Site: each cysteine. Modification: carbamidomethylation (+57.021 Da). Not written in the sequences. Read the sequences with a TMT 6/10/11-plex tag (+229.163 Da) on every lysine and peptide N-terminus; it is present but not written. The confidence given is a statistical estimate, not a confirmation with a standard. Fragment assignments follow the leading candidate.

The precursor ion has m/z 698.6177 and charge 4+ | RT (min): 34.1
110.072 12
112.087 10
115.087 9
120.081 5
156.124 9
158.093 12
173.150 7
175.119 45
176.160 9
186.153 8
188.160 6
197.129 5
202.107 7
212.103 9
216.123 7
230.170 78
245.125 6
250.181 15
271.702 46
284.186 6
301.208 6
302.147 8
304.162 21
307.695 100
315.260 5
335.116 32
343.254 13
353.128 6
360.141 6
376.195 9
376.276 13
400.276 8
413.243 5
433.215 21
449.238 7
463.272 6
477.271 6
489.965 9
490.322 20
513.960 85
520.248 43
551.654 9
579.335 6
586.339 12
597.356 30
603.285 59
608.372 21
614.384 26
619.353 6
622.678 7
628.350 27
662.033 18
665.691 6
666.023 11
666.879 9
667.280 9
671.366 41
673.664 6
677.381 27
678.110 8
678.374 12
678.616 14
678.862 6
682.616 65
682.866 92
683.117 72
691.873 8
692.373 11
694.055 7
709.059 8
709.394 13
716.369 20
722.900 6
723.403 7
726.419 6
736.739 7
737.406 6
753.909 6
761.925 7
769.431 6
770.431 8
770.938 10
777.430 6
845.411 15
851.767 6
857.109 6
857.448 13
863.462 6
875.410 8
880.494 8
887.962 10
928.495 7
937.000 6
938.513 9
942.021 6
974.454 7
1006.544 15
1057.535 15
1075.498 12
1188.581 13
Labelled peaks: 175.119: y1, 376.195: y4, 433.215: y5, 520.248: y6, 667.280: y7, 343.254: b1, 250.181: b2^2, 614.384: b3, 307.695: b3^2, 413.243: b5^2, 477.271: b6^2, 770.431: b10^2, 513.960: b10^3, 551.654: b11^3, 942.021: b13^2, 628.350: b13^3, 1006.544: b14^2, 671.366: b14^3, 709.059: b15^3, 158.093: y1-17, 245.125: y2-17, 302.147: y3-17, 603.285: y7-64, 716.369: y8-64, 845.411: y9-64, 974.454: y10-64, 1075.498: y11-64, 1188.581: y12-64, 597.356: b3-17, 761.925: b10-17^2, 315.260: a1, 682.616: precursor-64^4, 360.141: int. TEE, 112.087: imm(R-17), 230.170: intact tag, 682.866: precursor-64^4 iso1, 683.117: precursor-64^4 iso2, 709.394: b15^3 iso1, 770.938: b10^2 iso1
Likeliest peptide: IRDPNQGGKDITEEIM[+15.9949]SGGGSR (confident, 99%)
Molecular formula: C109[13C]8H197N33[15N]2O41S; Theoretical neutral mass: 2790.4336 Da; Precursor error: +2.9 ppm; Explained intensity: 63%; Bonds covered: 14 of 21; From protein: Eukaryotic translation initiation factor 4 gamma 3 (Eif4g3, Q80XI3); Residues: 144-165; Stretches of unproven order: P4-N5, G7-D10, T12-E13, G19-S21

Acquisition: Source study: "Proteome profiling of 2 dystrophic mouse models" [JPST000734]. Sample organism: Mus musculus. Experimental condition: strain: C57BL/6 background; material: tibialis anterior muscle; health: mixed: healthy and Duchenne muscular dystrophy models; time: 16 weeks of age; multiplexed genotypes: wild type, mdx, mdx52 (3 mice each); fraction: IEF fraction 69. Enzymatic digestion was performed using trypsin. For these measurements the instrument was Q Exactive and fragmentation was done by HCD.